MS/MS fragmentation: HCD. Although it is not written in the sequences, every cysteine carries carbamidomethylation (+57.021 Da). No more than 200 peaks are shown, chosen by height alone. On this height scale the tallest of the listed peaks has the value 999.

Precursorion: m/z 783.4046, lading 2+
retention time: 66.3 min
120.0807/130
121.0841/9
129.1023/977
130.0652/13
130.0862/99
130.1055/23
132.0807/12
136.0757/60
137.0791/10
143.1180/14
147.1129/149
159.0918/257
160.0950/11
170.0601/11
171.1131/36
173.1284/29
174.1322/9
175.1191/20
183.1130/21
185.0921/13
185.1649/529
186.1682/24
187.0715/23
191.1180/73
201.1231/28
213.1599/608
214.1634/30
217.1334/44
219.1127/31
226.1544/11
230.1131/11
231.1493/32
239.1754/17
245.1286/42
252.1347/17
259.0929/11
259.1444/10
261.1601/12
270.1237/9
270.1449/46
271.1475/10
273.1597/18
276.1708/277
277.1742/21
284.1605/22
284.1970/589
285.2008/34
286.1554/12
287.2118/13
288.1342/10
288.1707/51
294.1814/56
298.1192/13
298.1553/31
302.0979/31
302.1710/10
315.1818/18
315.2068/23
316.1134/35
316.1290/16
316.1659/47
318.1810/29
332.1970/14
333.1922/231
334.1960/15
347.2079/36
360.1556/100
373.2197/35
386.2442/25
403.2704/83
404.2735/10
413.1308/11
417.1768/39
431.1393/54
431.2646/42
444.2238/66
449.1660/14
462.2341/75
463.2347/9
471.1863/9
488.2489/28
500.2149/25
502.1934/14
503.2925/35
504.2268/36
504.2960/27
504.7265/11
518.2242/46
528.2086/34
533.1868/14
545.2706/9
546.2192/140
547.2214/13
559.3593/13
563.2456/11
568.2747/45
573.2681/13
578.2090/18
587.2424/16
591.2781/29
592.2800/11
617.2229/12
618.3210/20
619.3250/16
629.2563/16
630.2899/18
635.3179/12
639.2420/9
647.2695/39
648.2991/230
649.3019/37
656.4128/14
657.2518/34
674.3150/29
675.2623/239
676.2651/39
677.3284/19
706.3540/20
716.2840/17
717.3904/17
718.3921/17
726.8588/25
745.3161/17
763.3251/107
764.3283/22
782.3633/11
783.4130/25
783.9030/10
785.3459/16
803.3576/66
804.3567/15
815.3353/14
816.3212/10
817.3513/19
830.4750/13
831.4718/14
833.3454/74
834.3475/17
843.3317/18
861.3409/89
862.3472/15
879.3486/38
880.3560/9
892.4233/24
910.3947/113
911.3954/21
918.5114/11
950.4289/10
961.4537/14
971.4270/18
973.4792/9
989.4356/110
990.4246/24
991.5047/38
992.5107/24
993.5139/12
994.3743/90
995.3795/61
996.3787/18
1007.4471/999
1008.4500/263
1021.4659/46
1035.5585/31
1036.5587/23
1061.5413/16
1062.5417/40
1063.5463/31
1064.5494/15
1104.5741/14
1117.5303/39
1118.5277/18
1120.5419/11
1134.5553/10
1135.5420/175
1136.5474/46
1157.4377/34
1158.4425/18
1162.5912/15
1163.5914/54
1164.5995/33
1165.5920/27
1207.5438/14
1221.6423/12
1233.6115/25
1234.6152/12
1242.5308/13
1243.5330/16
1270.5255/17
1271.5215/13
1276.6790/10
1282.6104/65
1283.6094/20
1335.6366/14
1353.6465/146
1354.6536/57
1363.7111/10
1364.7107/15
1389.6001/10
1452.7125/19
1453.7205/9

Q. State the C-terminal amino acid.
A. The residue is lysine (K).

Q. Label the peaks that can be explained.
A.
120.0807,imm. F
121.0841,imm. F isotope
129.1023,y1-H2O
130.0862,y1-NH3
130.1055,y1-H2O isotope
143.1180,internal VA-CO
147.1129,y1
159.0918,imm. W
160.0950,imm. W isotope
171.1131,internal VA
185.1649,a2
186.1682,a2 isotope
187.0715,internal GE
191.1180,internal AF-CO
213.1599,b2
214.1634,b2 isotope
217.1334,internal PF-CO
219.1127,internal AF
226.1544,internal KP
245.1286,internal PF
259.0929,internal EE
276.1708,internal FK
277.1742,internal FK isotope
284.1970,b3
285.2008,b3 isotope
288.1342,internal EW-CO
298.1192,internal EW-H2O
302.0979,internal DGE
315.1818,y2-H2O
316.1134,internal GEE
316.1290,internal EW
316.1659,y2-NH3
318.1810,internal VAF
333.1922,y2
334.1960,y2 isotope
347.2079,internal AFK
360.1556,internal PFD
403.2704,a4
404.2735,a4 isotope
417.1768,internal PFDG
431.1393,internal DGEE
431.2646,b4
444.2238,y3-H2O
449.1660,internal FDGE
462.2341,y3
463.2347,y3 isotope
488.2489,internal KPFD
502.1934,internal GEEW
504.2268,y8++
504.7265,y8++ isotope
546.2192,internal PFDGE
547.2214,internal PFDGE isotope
559.3593,b5
568.2747,y9++
573.2681,y4-H2O
591.2781,y4
592.2800,y4 isotope
630.2899,y5-H2O
648.2991,y5
649.3019,y5 isotope
656.4128,b6
675.2623,internal PFDGEE
676.2651,internal PFDGEE isotope
677.3284,y11++
726.8588,y12++
745.3161,y6-H2O
763.3251,y6
764.3283,y6 isotope
910.3947,y7
911.3954,y7 isotope
918.5114,b8
989.4356,y8-H2O
990.4246,y8-NH3
1007.4471,y8
1008.4500,y8 isotope
1104.5741,b10
1117.5303,y9-H2O
1118.5277,y9-H2O isotope
1135.5420,y9
1136.5474,y9 isotope
1233.6115,b11
1234.6152,b11 isotope
1282.6104,y10
1283.6094,y10 isotope
1335.6366,y11-H2O
1353.6465,y11
1354.6536,y11 isotope
1452.7125,y12
1453.7205,y12 isotope

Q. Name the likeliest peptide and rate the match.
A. IVAFKPFDGEEWK
Estimated confidence: near certain